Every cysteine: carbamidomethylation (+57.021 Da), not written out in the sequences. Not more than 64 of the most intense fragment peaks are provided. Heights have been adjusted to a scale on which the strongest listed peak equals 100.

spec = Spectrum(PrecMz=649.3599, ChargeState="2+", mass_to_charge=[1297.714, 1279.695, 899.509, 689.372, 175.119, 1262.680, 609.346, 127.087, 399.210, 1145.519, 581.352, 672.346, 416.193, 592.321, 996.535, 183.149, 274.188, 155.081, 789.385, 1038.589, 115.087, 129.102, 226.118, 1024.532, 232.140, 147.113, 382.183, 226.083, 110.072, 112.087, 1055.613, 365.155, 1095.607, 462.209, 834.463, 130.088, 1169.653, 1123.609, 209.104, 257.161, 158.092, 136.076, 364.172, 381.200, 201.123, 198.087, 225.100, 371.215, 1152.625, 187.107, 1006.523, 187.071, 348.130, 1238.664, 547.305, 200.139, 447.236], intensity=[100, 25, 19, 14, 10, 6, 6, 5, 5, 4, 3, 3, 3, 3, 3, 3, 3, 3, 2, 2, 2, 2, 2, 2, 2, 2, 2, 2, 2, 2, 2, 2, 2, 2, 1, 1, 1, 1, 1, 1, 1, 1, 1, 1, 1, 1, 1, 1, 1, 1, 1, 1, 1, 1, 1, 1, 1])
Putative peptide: QNRPIPQW(kyn)VR (prob. 0.90)
Mass error: +0.1 ppm
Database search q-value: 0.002
Source protein: Large ribosomal subunit protein eL39 (RpL39, Q962S4)
Position in protein: 19-28
Protein's organism: Spodoptera frugiperda
Fragment annotation:
- 112.09: immonium R-NH3
- 158.09: y1-NH3
- 175.12: y1
- 225.10: b2-H2O
- 226.08: b2-NH3
- 257.16: y2-NH3
- 274.19: y2
- 371.22: a3
- 381.20: b3-H2O
- 382.18: b3-NH3
- 399.21: b3
- 416.19: int(PQW(kyn))
- 447.24: y3-NH3
- 581.35: a5
- 592.32: y4
- 609.35: b5
- 672.35: y5-NH3
- 689.37: y5
- 834.46: b7
- 899.51: y7
- 996.54: a8
- 1006.52: b8-H2O
- 1024.53: b8
- 1038.59: y8-NH3
- 1055.61: y8
- 1095.61: a9
- 1123.61: b9
- 1152.63: y9-NH3
- 1169.65: y9
- 1297.71: parent

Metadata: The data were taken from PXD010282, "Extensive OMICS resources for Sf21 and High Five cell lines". Organisms in this study: Spodoptera frugiperda and Trichoplusia ni. Peptides were produced with trypsin as the protease. Note that fragments of known charge are reported as if singly charged.